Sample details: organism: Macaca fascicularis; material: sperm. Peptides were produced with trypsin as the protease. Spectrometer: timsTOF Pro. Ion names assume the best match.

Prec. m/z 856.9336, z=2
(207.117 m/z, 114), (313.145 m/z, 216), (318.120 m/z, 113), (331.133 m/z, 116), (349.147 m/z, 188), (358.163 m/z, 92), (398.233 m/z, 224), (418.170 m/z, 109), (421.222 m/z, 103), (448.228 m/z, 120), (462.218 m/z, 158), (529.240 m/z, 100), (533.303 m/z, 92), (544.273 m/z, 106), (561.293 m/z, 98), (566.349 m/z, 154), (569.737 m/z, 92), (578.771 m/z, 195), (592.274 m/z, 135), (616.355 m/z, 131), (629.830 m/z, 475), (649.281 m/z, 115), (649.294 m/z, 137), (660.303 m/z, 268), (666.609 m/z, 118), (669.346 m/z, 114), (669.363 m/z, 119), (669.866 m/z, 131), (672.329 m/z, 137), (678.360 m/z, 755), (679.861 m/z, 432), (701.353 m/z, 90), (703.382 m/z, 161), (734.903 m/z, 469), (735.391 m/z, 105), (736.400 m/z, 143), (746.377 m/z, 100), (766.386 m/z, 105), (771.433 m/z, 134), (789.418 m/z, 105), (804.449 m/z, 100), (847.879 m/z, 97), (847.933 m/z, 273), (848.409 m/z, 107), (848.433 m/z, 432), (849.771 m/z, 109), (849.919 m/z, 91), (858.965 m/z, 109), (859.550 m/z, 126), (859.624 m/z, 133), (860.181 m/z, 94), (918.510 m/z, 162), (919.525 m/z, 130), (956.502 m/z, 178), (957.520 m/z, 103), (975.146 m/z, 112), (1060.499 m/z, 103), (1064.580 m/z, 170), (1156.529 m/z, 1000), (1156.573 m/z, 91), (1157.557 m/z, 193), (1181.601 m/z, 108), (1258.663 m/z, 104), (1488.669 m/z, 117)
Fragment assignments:
| m/z | ion |
|---|---|
| 318.120 | y2-NH3 |
| 358.163 | b3 |
| 448.228 | y3 |
| 592.274 | b5 |
| 629.830 | y11(2+) |
| 649.294 | b6 |
| 669.363 | y12-H2O(2+) |
| 669.866 | y12-NH3(2+) |
| 678.360 | y12(2+) |
| 703.382 | y6 |
| 734.903 | y13(2+) |
| 804.449 | y7 |
| 847.933 | p-H2O(2+) |
| 848.433 | p-NH3(2+) |
| 1064.580 | y9 |
| 1258.663 | y11 |
Possible peptides:
- EDLPHGFLTLAALC(cam)R (99%)
Modified residues: carbamidomethylation on C14
Chemical formula: C76H121N21O22S
Monoisotopic mass: 1711.8716 Da
Precursor mass error: -11.0 ppm
Intensity explained: 34%
Bond coverage: 8 of 14
Neutral mass: 1711.853 Da